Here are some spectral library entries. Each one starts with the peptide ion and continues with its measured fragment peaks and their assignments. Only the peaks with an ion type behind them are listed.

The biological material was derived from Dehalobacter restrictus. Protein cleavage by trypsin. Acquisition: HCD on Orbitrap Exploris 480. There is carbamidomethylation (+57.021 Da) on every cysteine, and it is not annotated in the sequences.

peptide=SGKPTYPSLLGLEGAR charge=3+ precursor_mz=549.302
(136.076,12) imm. Y
(143.118,6) int. LG-CO
(157.097,2) int. PS-CO
(158.092,4) y(1)-NH3
(167.082,6) int. PS-H2O
(171.113,6) int. LG
(175.119,11) y(1)
(181.097,3) int. PT-H2O
(185.092,4) int. PS
(186.124,3) int. GK
(199.108,3) int. PT
(201.123,2) int. SL
(273.156,3) b(3)
(280.166,3) int. PSL-H2O
(286.152,3) y(3)-NH3
(298.176,3) int. PSL
(303.178,19) y(3)
(344.160,4) int. PTY-H2O
(362.171,5) int. PTY
(400.700,5) b(8)-H2O^2
(409.704,2) b(8)^2
(415.194,2) y(4)-NH3
(432.220,19) y(4)
(457.242,4) b(9)-H2O^2
(471.257,4) b(5)
(545.304,15) y(5)
(584.315,2) y(6)-H2O
(585.299,3) y(6)-NH3
(602.325,100) y(6)
(616.309,5) b(6)-H2O
(634.319,27) b(6)
(659.338,2) int. PTYPSL
(715.409,39) y(7)
(800.393,21) b(8)-H2O
(818.404,14) b(8)
(828.493,8) y(8)
(903.492,3) a(9)
(913.479,5) b(9)-H2O
(915.526,7) y(9)
(931.487,15) b(9)
(1012.577,3) y(10)
(1101.594,2) b(11)
Assignment confidence: 0.99

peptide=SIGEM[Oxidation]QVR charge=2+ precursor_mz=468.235
(112.087,5) imm. R-NH3
(158.092,5) y(1)-NH3
(173.128,100) a(2)
(175.119,24) y(1)
(201.123,13) b(2)
(258.145,7) b(3)
(402.244,4) y(3)
(485.283,9) y(4)-CH4SO
(549.281,9) y(4)
(614.322,5) y(5)-CH4SO
(671.347,66) y(6)-CH4SO
(678.318,3) y(5)
(735.345,48) y(6)
Assignment confidence: 0.99

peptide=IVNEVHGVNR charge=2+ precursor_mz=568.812
(110.071,11) imm. H
(175.119,9) y(1)
(185.165,61) a(2)
(195.088,2) int. HG
(213.160,26) b(2)
(214.119,7) int. VN
(216.098,6) int. NE-CO
(226.082,5) int. NE-H2O
(237.135,2) int. VH
(244.093,25) int. NE
(272.136,3) y(2)-NH3
(289.163,6) y(2)
(291.659,20) y(5)^2
(294.157,2) int. VHG
(327.203,15) b(3)
(341.193,7) y(6)^2
(343.161,19) int. VNE
(388.230,3) y(3)
(396.709,8) y(7)-H2O^2
(405.715,3) y(7)^2
(408.199,2) int. HGVN
(442.230,2) int. VNEV
(445.252,47) y(4)
(453.731,2) y(8)-H2O^2
(454.224,6) y(8)-NH3^2
(456.245,15) b(4)
(462.736,29) y(8)^2
(480.221,3) int. NEVH
(503.759,3) y(9)-NH3^2
(512.270,21) y(9)^2
(527.319,2) a(5)
(555.312,2) b(5)
(560.300,4) parent-NH3^2
(565.283,7) y(5)-NH3
(582.310,96) y(5)
(664.359,2) y(6)-NH3
(681.379,41) y(6)
(692.370,3) b(6)
(792.411,4) y(7)-H2O
(810.421,24) y(7)
(906.454,2) y(8)-H2O
(907.440,11) y(8)-NH3
(924.464,100) y(8)
(1023.534,12) y(9)
Assignment confidence: 0.99

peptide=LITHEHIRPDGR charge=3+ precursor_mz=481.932
(110.071,10) imm. H
(112.087,2) imm. R-NH3
(175.119,4) y(1)
(199.181,49) a(2)
(211.119,3) int. TH-CO
(221.103,2) int. TH-H2O
(227.176,9) b(2)
(232.141,56) y(2)
(239.114,12) int. TH
(249.099,2) int. HE-H2O
(267.110,5) int. HE
(350.146,2) int. THE-H2O
(357.206,3) y(6)^2
(368.157,5) int. THE
(372.860,27) y(9)^3
(406.543,25) y(10)^3
(417.222,2) y(7)-NH3^2
(425.736,18) y(7)^2
(444.222,6) y(4)
(475.928,3) parent-H2O^3
(490.257,33) y(8)^2
(505.215,2) int. THEH
(550.275,5) y(9)-NH3^2
(558.786,31) y(9)^2
(583.292,3) y(5)-NH3
(600.305,8) y(10)-H2O^2
(600.801,15) y(10)-NH3^2
(609.310,100) y(10)^2
(656.847,3) y(11)-H2O^2
(665.852,16) y(11)^2
(696.379,3) y(6)-NH3
(833.437,5) y(7)-NH3
(850.462,2) y(7)
(962.479,4) y(8)-NH3
Assignment confidence: 0.99